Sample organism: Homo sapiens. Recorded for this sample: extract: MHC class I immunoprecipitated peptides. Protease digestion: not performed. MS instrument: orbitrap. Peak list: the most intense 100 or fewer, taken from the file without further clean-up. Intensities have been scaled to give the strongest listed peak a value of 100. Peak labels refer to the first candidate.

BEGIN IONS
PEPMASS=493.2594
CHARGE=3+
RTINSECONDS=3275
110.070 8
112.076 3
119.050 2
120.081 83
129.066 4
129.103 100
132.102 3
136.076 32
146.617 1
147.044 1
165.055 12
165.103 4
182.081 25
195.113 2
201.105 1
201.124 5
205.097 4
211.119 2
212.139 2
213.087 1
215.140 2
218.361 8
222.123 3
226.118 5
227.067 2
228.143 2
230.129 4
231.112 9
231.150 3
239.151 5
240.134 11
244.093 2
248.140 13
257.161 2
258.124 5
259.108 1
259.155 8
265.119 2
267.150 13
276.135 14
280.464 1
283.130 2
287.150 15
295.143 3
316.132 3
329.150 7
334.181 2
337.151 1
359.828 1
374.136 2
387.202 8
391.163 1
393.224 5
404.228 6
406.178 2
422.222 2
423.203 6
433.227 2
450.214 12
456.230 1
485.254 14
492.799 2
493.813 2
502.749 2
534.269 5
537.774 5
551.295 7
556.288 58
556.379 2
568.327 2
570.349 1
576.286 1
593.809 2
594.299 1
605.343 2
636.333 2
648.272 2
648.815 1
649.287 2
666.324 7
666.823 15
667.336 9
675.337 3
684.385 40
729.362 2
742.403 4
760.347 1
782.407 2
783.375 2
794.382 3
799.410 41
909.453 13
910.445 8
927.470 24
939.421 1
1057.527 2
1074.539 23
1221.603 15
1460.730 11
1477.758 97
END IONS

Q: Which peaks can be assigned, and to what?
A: 182.08 -> y1+ +Y; 329.15 -> y2+ +F; 485.25 -> y3+ +R; 556.29 -> y4+ +A; 684.39 -> y5+ +K; 799.41 -> y6+ +D; 927.47 -> y7+ +Q; 1074.54 -> y8+ +F; 537.77 -> y8++; 1221.60 -> y9+ +F; 675.34 -> y10++ +Q; 257.16 -> b2+ +KQ; 404.23 -> b3+ +F; 551.30 -> b4+ +F; 794.38 -> b6+ +QD; 334.18 -> y5-NH3++; 909.45 -> y7-H2O+; 666.32 -> y10-H2O++; 666.82 -> y10-NH3++; 239.15 -> b2-H2O+; 240.13 -> b2-NH3+; 387.20 -> b3-NH3+; 534.27 -> b4-NH3+; 267.15 -> b4-H2O++; 1477.76 -> precursor+; 244.09 -> int QD; 248.14 -> int QF-CO; 276.14 -> int QF; 295.14 -> int FF; 391.16 -> int FQD; 423.20 -> int QFF; 120.08 -> immonium F; 136.08 -> immonium Y

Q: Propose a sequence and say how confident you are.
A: KQFFQDKARFY (confidence 99%)